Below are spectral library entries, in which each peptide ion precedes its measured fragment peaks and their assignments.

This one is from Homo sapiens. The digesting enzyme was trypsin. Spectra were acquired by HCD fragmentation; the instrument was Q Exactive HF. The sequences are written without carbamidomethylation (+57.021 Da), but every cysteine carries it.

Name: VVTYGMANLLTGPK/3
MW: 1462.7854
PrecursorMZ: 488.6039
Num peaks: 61
101.072 6
102.056 17
104.054 33 M immonium
110.072 22
119.082 9
120.081 100
127.088 7
129.103 54 y1-H2O
130.066 9
130.087 20 y1-NH3
133.086 9
136.076 48 Y immonium
141.102 9
143.118 9
147.113 29 y1
157.097 7
159.092 12
171.150 52 a2
173.129 12 internal VT-CO
175.120 32
186.087 13 internal AN
199.109 8
199.144 18 b2
200.140 9
201.124 19 internal VT
223.155 8
227.102 9
237.124 51 internal TY-CO
244.166 18 y2
259.715 8
261.161 8
263.102 7
265.119 8 internal TY
298.140 10
301.187 28 y3
303.425 21
322.139 17 internal TYG
367.233 7
376.201 6
379.206 7
384.216 6
400.982 9
402.235 48 y4
404.214 7
418.997 46
421.206 9 internal VTYG
430.726 11
479.245 7
501.268 14
515.318 38 y5
520.275 11 b5
575.339 9
628.403 19 y6
630.283 9
632.350 6
671.388 7
742.443 25 y7
796.458 8 y8-NH3
813.478 18 y8
819.419 8
1001.542 24 y10
How sure: secure, 99%

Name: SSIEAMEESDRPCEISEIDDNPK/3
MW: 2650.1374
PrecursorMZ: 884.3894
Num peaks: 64
126.055 27
129.103 19 y1-H2O
136.076 13
138.055 36
144.066 8
147.076 14 a2
147.113 13 y1
157.061 7 b2-H2O
168.065 15
173.129 10 internal SI-CO
175.071 19 b2
186.076 15
201.123 9 internal SI
204.087 56
215.139 18 internal IE-CO
226.155 10 y2-H2O
242.149 9
243.134 34 internal IE
244.166 68 y2
270.145 74 b3-H2O
288.157 22 b3
303.107 13
314.172 19 internal IEA
321.119 7
330.165 10 internal SIE
341.182 11 y3-NH3
357.142 7
358.210 31 y3
389.201 9 a4
399.186 13 b4-H2O
417.197 30 b4
460.242 6 a5
470.224 18 b5-H2O
473.236 32 y4
488.234 16 b5
588.262 14 y5
601.265 8 b6-H2O
701.344 12 y6
733.426 17
786.873 24 y13^2
830.388 11 y7
844.388 12 y14^2
887.897 36 y15^2
917.422 32 y8
943.921 7 y16-NH3^2
952.426 44 y16^2
1007.940 16 y17-H2O^2
1016.944 78 y17^2
1030.495 7 y9
1082.464 75 y18^2
1108.985 9 y19-H2O^2
1109.970 11
1117.986 100 y19^2
1173.496 14 y20-H2O^2
1182.518 53 y20^2
1183.007 92
1187.534 6
1235.533 7 b11
1239.053 9 y21^2
1239.539 10
1416.639 7 y12
1417.611 8
1877.767 6
1921.815 8
How sure: secure, 99%